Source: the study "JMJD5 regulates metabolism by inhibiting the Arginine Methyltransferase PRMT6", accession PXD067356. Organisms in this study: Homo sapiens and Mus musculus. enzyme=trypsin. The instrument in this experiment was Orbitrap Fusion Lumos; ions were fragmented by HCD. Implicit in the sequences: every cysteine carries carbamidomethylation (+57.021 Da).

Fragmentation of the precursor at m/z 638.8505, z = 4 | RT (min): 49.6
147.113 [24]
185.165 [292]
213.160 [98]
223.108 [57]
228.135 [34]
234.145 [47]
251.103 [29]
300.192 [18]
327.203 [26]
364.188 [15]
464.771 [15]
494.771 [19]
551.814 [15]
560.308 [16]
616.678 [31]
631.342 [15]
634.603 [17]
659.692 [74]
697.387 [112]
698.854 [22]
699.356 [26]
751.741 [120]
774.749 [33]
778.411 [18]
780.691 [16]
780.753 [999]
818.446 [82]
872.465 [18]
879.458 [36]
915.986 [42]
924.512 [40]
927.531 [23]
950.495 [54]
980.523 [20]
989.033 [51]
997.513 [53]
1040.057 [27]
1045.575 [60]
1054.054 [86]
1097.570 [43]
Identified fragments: y1 +K 147.113; y2 +S 234.145; y16^2 924.512; y16^3 616.678; y17^2 +E 989.033; y17^3 659.692; y18^2 +L 1045.575; y18^3 697.387; y19^3 +Y 751.741; y20^3 +S 780.753; y21^3 +I 818.446; b2 +VI 213.160; b3 +S 300.192; y17-NH3^2 980.523; a2 185.165; prec-NH3^4 634.603; int(SY-CO) 223.108; int(SY) 251.103; int(ISY) 364.188
Best match: VISYLEGEAVRLSRQLPMYLSK (very likely)
Calculated monoisotopic mass: 2551.3832 Da; Intensity explained: 77%; Bond coverage: 8 of 21; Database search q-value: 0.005; Protein's organism: Homo sapiens; Measured neutral mass: 2551.373 Da; Order taken from the database: G7-L20